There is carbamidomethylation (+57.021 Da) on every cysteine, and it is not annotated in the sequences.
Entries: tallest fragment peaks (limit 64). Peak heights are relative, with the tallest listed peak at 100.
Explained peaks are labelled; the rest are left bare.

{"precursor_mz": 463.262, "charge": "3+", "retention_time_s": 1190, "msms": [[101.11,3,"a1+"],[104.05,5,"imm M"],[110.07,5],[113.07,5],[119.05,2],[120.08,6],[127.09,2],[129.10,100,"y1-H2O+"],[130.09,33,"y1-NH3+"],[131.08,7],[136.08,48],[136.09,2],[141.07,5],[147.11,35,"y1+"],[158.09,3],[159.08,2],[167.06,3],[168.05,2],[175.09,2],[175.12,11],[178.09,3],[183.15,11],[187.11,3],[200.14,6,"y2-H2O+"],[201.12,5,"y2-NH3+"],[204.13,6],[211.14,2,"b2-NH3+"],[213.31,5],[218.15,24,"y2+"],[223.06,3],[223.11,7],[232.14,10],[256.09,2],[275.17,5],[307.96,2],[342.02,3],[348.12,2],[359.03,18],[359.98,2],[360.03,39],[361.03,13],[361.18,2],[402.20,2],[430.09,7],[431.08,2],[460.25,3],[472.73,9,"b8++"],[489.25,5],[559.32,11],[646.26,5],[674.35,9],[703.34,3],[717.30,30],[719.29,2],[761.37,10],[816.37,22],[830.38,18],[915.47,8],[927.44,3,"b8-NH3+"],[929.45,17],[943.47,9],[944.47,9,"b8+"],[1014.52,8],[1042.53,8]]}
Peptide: KVAMQRDDLIAK, probability 0.90
Modifications: none | Chemical formula: C59H106N18O18S | Monoisotopic mass: 1386.7653 Da | Observed mass: 1386.764 Da | Stretches of unproven order: K1-D8

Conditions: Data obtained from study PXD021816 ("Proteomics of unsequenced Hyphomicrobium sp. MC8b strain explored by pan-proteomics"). Sample: Hyphomicrobium sp. MC8b. Conditions of this sample: strain: MC8b; material: cells; medium: mineral minimal medium; time: exponential phase; genome: PRJEB40967. The digest was prepared with trypsin. Note that the instrument was Q Exactive HF.